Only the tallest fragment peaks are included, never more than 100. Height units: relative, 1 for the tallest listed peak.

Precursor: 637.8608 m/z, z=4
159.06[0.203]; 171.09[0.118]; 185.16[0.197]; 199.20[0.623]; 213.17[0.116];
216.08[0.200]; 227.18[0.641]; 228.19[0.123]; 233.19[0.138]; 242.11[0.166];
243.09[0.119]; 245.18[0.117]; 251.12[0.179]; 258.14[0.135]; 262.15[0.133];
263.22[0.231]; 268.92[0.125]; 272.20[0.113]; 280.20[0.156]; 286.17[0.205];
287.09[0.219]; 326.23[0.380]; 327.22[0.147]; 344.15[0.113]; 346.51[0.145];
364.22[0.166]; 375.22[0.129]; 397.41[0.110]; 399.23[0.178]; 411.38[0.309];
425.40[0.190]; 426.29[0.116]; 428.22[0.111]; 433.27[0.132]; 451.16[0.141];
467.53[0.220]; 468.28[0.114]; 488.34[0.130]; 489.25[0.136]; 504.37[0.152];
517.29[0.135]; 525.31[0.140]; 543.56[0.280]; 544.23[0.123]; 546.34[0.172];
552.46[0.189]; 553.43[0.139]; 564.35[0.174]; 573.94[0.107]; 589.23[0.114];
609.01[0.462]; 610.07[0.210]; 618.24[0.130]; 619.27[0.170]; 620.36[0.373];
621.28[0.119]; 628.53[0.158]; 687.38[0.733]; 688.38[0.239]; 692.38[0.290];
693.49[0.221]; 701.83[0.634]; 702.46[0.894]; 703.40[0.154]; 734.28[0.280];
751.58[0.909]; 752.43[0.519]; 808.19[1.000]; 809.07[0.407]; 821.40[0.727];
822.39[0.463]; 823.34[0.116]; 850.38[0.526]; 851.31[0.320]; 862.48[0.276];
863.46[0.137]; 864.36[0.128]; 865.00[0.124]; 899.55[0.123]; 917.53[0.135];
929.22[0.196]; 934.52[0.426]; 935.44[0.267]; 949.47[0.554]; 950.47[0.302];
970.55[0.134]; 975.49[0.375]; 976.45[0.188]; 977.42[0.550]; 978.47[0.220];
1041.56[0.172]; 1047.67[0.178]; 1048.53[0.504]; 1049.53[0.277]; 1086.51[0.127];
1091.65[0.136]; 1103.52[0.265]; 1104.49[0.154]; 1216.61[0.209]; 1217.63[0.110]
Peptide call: LHLSLQELLVWLQLKDDELSR 99%
Calculated mass: 2547.4061 Da; Mass error: +3.1 ppm; Matched intensity: 41%; Backbone bonds with an ion: 18 of 20; Source protein: Dystrophin (DMD, P11532); Measured neutral mass: 2547.414 Da
Peak assignments: {"y13++": 808.19, "y12++": 751.58, "b7": 821.40, "y11++": 701.83, "b7 13C": 822.39, "y10++": 609.01, "b8": 934.52, "y8": 975.49, "b7++": 411.38, "b6": 692.38, "y6": 734.28, "y7": 862.48, "b8 13C": 935.44, "y9": 1103.52, "y10": 1216.61, "Imm-W": 159.06, "y15++": 929.22, "y9++": 552.46, "y8 13C": 976.45, "b2": 251.12, "b9": 1047.67, "b5": 564.35, "b5-H2O": 546.34, "y5": 619.27, "b3": 364.22, "y9 13C": 1104.49, "y4": 504.37, "b4": 451.16, "y7 13C": 863.46, "b8-NH3": 917.53, "y2": 262.15, "b4-H2O": 433.27, "y8++": 488.34, "y3": 375.22, "y9-NH3": 1086.51, "y10 13C": 1217.63, "b10++": 573.94}

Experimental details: The sample is from Homo sapiens. Conditions of this sample: material: skeletal muscle biopsy; clinical group: healthy (no neuromuscular disorder); extract: whole tissue protein lysate, tryptic digest. Protein cleavage by trypsin. MS/MS on Orbitrap Fusion Lumos, fragmentation by HCD. Fragment masses are of low resolution, good to about 0.5 m/z.